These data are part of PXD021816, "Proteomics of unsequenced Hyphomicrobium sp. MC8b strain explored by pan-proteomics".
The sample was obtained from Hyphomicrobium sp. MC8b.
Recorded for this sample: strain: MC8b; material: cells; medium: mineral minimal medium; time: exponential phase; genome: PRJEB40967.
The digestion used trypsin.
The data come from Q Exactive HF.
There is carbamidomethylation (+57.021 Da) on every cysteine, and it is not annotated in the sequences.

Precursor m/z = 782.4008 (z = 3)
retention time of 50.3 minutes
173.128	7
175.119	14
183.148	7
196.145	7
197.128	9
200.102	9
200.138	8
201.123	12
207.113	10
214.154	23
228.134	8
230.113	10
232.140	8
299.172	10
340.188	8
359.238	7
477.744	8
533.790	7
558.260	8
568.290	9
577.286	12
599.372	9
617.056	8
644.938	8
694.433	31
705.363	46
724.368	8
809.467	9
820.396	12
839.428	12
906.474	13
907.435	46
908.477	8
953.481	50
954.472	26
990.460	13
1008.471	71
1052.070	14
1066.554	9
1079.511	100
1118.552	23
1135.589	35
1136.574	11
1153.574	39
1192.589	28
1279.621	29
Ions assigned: y(5) (705.363), y(6) +D (820.396), y(7) +S (907.435), y(8) +T (1008.471), y(9) +A (1079.511), y(10) +I (1192.589), y(11) +S (1279.621), b(2) +TQ (230.113), b(5) +DGR (558.260), b(8) +PIA (839.428), b(9) +N (953.481), b(10) +L (1066.554), b(10)²⁺ (533.790), b(11) +S (1153.574), y(8)-H2O (990.460), b(11)-H2O (1135.589), b(11)-NH3 (1136.574), b(11)-H2O²⁺ (568.290), internal-LS-CO (173.128), internal-NL-CO (200.138), internal-LS (201.123), internal-NL (228.134), internal-IAN (299.172)
Ranked matches: {"TQDGRPIANLSIATSDTWRDK": 0.99}
Mods: none | Molecular formula: C99H161N31O35 | Monoisotopic mass: 2344.1771 Da | Error: +1.5 ppm | Share of listed intensity explained: 68% | Bonds covered: 11 of 20 | From protein: Single-stranded DNA-binding protein (SAMN04488557_1131, A0A1I7N2Q4) | Precursor neutral mass: 2344.181 Da